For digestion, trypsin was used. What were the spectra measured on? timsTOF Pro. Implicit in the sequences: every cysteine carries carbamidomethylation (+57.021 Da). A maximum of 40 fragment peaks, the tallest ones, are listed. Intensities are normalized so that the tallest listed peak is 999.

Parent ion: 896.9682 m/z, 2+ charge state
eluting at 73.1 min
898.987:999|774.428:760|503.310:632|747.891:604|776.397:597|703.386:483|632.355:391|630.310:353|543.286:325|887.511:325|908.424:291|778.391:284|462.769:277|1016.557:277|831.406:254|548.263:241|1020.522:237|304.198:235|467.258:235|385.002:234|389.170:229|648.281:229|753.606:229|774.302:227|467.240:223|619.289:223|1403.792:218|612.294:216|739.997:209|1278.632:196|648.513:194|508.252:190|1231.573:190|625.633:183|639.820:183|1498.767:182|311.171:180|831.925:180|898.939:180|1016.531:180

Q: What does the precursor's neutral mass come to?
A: 1791.922 Da, calculated as (m/z − 1.00728) × 2.

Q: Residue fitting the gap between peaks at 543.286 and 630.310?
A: Gap 87.024: serine (S), residue mass 87.032.

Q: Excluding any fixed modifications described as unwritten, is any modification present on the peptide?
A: No, none.

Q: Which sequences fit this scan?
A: LQGPFSFELAAESIGVK, 99%

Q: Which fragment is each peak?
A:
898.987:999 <?>|774.428:760 <y(8)>|503.310:632 <y(5)>|747.891:604 <y(14) 2+>|776.397:597 <y(15) 2+>|703.386:483 <y(7)>|632.355:391 <y(6)>|630.310:353 <b(6)>|543.286:325 <b(5)>|887.511:325 <y(9)>|908.424:291 <?>|778.391:284 <?>|462.769:277 <?>|1016.557:277 <y(10)>|831.406:254 <?>|548.263:241 <?>|1020.522:237 <?>|304.198:235 <?>|467.258:235 <?>|385.002:234 <?>|389.170:229 <?>|648.281:229 <?>|753.606:229 <?>|774.302:227 <?>|467.240:223 <?>|619.289:223 <?>|1403.792:218 <?>|612.294:216 <?>|739.997:209 <?>|1278.632:196 <?>|648.513:194 <?>|508.252:190 <?>|1231.573:190 <?>|625.633:183 <?>|639.820:183 <?>|1498.767:182 <?>|311.171:180 <?>|831.925:180 <y(16)-NH3 2+>|898.939:180 <?>|1016.531:180 <?>

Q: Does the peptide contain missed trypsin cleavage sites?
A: Missed cleavages: none.